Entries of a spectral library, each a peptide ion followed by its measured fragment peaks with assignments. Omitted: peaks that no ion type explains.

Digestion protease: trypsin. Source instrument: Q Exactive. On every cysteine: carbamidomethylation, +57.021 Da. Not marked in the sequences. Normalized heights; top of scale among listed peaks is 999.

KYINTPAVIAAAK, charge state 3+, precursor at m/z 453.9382
129.103	779	y1-H2O
130.087	369	y1-NH3
136.076	222	Y immonium
141.103	184	internal PA-CO
143.082	130	internal AA
147.113	566	y1
157.135	100	internal IA-CO
169.098	307	internal PA
185.130	199	internal IA
200.140	128	y2-H2O
218.151	510	y2
237.159	102	y5++
256.167	193	internal IAA
268.166	206	internal PAV
284.198	105	internal AVI
289.189	516	y3
355.236	153	internal AVIA
360.225	999	y4
370.739	591	y8++
405.252	204	b3
473.310	901	y5
502.271	356	b4-NH3
519.295	276	b4
523.324	122	internal PAVIAA
572.379	760	y6
602.333	424	b5-H2O
603.323	307	b5-NH3
620.344	721	b5
643.418	711	y7
740.470	483	y8
770.423	200	b7-H2O
788.433	369	b7
887.496	133	b8
Confidence in the match: very strong, 99%

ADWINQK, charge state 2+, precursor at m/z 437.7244
84.045	104	Q-NH3 immonium
84.082	290	K-NH3 immonium
86.097	999	L/I immonium
101.072	77	Q immonium
129.103	602	y1-H2O
130.087	170	y1-NH3
147.113	364	y1
159.078	201	a2
159.093	431	W immonium
187.073	155	b2
258.146	66	y2-NH3
275.172	58	y2
336.180	138	y5-NH3++
372.190	54	y3-NH3
389.217	195	y3
502.300	185	y4
688.380	87	y5
Confidence in the match: very strong, 99%

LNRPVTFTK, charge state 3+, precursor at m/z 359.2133
84.082	298	K-NH3 immonium
86.097	999	L/I immonium
87.056	46	N immonium
120.082	124	F immonium
129.103	186	y1-H2O
130.087	96	y1-NH3
147.113	168	y1
230.151	44	y2-H2O
248.161	119	y2
395.232	42	y3
481.777	248	y8++
496.275	58	y4
Confidence in the match: very strong, 99%